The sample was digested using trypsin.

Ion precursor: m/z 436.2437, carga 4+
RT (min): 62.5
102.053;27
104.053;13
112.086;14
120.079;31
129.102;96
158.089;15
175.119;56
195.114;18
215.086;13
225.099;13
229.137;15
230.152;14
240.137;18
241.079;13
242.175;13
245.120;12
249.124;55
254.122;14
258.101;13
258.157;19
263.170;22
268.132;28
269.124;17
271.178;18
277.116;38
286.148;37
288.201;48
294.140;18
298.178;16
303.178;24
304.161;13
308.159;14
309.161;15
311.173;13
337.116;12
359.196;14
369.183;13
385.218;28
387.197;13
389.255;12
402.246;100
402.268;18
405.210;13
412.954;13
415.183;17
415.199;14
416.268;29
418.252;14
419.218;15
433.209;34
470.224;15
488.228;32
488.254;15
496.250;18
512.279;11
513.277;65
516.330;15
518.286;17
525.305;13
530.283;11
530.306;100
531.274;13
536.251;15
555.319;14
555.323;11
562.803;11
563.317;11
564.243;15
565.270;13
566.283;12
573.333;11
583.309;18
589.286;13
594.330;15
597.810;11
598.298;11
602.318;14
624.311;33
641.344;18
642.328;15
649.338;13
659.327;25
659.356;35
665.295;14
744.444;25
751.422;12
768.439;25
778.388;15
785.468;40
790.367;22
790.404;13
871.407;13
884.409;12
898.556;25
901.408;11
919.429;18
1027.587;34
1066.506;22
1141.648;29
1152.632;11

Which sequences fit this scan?
TKEEINELNRVIQR, very strong

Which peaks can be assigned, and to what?
| m/z | ion |
|---|---|
| 175.119 | y1 |
| 785.468 | y6 |
| 286.148 | y2-NH3 |
| 1027.587 | y8 |
| 488.228 | b4 |
| 1141.648 | y9 |
| 416.268 | y3 |
| 768.439 | y6-NH3 |
| 898.556 | y7 |
| 303.178 | y2 |
| 583.309 | b5-H2O |
| 470.224 | b4-H2O |
| 230.152 | b2 |
| 359.196 | b3 |
| 112.086 | Imm-R-NH3 |
| 562.803 | y9-NH3 2+ |